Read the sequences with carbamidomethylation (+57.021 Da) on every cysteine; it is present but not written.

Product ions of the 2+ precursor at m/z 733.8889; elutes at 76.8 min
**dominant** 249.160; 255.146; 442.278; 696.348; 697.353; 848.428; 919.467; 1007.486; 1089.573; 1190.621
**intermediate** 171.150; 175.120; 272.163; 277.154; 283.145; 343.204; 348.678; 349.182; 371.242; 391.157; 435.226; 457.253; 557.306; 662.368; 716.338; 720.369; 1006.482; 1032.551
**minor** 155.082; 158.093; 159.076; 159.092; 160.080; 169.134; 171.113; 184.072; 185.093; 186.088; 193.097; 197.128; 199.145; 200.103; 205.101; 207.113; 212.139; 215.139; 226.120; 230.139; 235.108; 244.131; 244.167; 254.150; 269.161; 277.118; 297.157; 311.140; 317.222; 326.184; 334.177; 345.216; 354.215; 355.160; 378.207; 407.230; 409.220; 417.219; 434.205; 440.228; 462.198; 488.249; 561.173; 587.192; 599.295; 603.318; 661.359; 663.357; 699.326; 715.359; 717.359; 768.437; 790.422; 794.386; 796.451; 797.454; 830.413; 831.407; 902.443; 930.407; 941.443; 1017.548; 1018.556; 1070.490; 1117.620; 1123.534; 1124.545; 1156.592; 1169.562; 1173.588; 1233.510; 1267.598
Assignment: YITGLAQYDAPVR
Assignment confidence: near certain, 99%
Modifications: none
Chemical formula: C67H103N17O20
Matched intensity: 53%
Bonds covered: 10 of 12
Peak identities:
| m/z | ion |
|---|---|
| 1190.621 | y11 |
| 249.160 | a2 |
| 919.467 | y8 |
| 442.278 | y4 |
| 1089.573 | y10 |
| 1007.486 | b9-H2O |
| 848.428 | y7 |
| 175.120 | y1 |
| 720.369 | y6 |
| 277.154 | b2 |
| 272.163 | int ITG |
| 557.306 | y5 |
| 371.242 | y3 |
| 1032.551 | y9 |
| 435.226 | b4 |
| 354.215 | y3-NH3 |
| 158.093 | y1-NH3 |
| 215.139 | int IT |
| 417.219 | b4-H2O |
| 159.076 | int TG |
| 378.207 | b3 |
| 254.150 | int ITG-H2O |
| 171.113 | int GL |
| 831.407 | y7-NH3 |
| 197.128 | int PV |
| 407.230 | a4 |
| 169.134 | int PV-CO |
| 1173.588 | y11-NH3 |
| 200.103 | int AQ |
| 830.413 | y7-H2O |
| 902.443 | y8-NH3 |

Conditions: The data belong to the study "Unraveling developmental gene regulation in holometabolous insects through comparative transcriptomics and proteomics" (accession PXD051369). Source species: Bombyx mori. Sample conditions: material: whole animal; time: pupa, day 3 post-pupation; stage: pupa. Proteins were subjected to digestion with trypsin. Setup: Orbitrap Exploris 480, HCD.